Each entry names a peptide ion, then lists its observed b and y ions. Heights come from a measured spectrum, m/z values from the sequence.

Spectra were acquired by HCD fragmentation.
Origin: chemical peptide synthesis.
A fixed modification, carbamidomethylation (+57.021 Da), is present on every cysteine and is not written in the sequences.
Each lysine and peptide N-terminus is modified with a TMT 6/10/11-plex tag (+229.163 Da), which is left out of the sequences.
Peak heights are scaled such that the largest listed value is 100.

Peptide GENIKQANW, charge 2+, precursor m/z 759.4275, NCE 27
205.10/2 (y1)
287.19/5 (b1)
319.14/3 (y2)
390.18/1 (y3)
416.23/15 (b2)
500.81/18 (b5++)
518.24/1 (y4)
530.28/11 (b3)
564.84/33 (b6++)
600.36/45 (b7++)
643.36/21 (b4)
657.38/100 (b8++)
875.49/17 (y5)
988.58/5 (y6)
1000.62/6 (b5)
1102.62/13 (y7)
1128.68/3 (b6)
1199.71/5 (b7)
1231.66/3 (y8)

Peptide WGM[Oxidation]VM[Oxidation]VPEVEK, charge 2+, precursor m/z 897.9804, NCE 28
376.28/43 (y1)
416.25/36 (b1)
473.27/10 (b2)
505.32/18 (y2)
604.39/18 (y3)
620.31/12 (b3)
719.37/14 (b4)
733.43/3 (y4)
830.48/100 (y5)
929.55/14 (y6)
965.48/25 (b6)
1076.59/7 (y7)
1175.65/4 (y8)
1191.57/4 (b8)
1290.64/2 (b9)
1379.71/4 (y10)
1419.68/2 (b10)

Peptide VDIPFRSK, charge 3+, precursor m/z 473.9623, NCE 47
310.21/1 (y3++)
329.24/13 (b1)
376.28/13 (y1)
432.27/6 (y5++)
444.27/100 (b2)
463.31/19 (y2)
488.81/9 (y6++)
557.35/18 (b3)
654.40/1 (b4)
801.47/2 (b5)
863.53/2 (y5)

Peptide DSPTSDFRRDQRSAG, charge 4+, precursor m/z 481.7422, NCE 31
345.20/4 (b1)
364.86/100 (y9+++)
432.23/16 (b2)
469.57/18 (b10+++)
518.27/9 (y5)
527.26/7 (y14+++)
832.39/18 (b6)